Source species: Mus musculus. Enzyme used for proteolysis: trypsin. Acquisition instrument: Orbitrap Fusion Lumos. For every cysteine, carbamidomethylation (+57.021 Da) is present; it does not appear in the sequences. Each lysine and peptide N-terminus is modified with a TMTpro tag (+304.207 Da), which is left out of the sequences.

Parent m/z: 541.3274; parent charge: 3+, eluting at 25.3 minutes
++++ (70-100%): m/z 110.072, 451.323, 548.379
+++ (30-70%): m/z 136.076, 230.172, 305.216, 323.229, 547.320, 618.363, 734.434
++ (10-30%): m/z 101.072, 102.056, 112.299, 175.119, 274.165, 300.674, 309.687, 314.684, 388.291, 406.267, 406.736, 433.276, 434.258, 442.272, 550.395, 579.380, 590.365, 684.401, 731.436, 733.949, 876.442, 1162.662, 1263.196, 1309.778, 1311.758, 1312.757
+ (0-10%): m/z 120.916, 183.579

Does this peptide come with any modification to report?
No, there is none to report.

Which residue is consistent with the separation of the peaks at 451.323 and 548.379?
Difference 97.056, in line with proline (P) (residue mass 97.053).

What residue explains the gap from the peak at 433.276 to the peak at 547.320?
The observed gap, 114.044, agrees with the residue mass of asparagine (N), 114.043.

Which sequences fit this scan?
1. QNALTQNPK, 0.90

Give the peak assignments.
451.323 is y1, 548.379 is y2, 433.276 is b1, 547.320 is b2, 618.363 is b3, 731.436 is b4, 590.365 is a3, 101.072 is immonium Q, 305.216 is intact tag

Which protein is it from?
MAM domain-containing glycosylphosphatidylinositol anchor protein 1 (Mdga1, Q0PMG2), residues 777 to 785.

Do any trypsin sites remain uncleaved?
None present.

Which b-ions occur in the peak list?
b1, b2, b3 and b4.